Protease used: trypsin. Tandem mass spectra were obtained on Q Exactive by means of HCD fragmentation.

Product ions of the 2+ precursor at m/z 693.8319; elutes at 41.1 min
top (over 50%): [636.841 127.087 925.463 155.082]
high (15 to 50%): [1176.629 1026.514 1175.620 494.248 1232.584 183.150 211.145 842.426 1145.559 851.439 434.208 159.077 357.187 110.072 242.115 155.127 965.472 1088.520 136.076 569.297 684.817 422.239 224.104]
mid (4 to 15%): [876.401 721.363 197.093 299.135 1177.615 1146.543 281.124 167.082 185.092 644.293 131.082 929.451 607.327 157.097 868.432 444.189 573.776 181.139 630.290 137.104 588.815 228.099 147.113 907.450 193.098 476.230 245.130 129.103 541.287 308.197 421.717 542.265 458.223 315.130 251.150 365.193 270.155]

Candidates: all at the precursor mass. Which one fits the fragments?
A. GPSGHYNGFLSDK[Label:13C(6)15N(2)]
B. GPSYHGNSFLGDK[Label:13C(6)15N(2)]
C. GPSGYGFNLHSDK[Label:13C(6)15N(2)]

Option: C; peptide: GPSGYGFNLHSDK[Label:13C(6)15N(2)]. Matched b and y ions per candidate: 10 for A, 6 for B and 14 for C.

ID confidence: 0.99
Ions assigned: 155.127 y1, 270.155 y2, 357.187 y3, 494.248 y4, 607.327 y5, 721.363 y6, 868.432 y7, 925.463 y8, 1088.520 y9, 1145.559 y10, 1232.584 y11, 155.082 b2, 242.115 b3, 299.135 b4, 476.230 y4-H2O, 907.450 y8-H2O, 224.104 b3-H2O, 281.124 b4-H2O, 444.189 b5-H2O, 876.401 b9-NH3, 127.087 a2, 684.817 precursor-H2O(2+), 157.097 internal PS-CO, 167.082 internal PS-H2O, 185.092 internal PS, 251.150 internal LH, 365.193 internal NLH, 110.072 H immonium, 136.076 Y immonium